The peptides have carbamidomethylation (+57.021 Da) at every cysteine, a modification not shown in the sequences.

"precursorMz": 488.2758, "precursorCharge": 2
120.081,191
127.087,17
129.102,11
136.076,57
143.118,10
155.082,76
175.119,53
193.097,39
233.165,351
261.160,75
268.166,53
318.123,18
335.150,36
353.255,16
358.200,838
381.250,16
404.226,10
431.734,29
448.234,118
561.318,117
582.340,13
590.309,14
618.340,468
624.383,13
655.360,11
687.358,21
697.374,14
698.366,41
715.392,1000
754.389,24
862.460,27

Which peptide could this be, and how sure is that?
{"IFPGLLCR": 0.99}

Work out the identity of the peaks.
y6 = 715.392, y5 = 618.340, a2 = 233.165, imm. F = 120.081, y3 = 448.234, y4 = 561.318, internal PG = 155.082, b2 = 261.160, y1 = 175.119, internal PGL = 268.166, y6-NH3 = 698.366, y2 = 335.150, y7^2 = 431.734, y7 = 862.460, y2-NH3 = 318.123, internal PG-CO = 127.087, internal PGLL = 381.250

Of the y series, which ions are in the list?
y1, y2, y3, y4, y5, y6 and y7.

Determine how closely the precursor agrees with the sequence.
Calculation gives m/z 488.2759, hence an error of -0.1 ppm.

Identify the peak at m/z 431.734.
You are looking at y7^2 at m/z 431.734, which corresponds to the last 7 residues (FPGLLCR), charge 2+.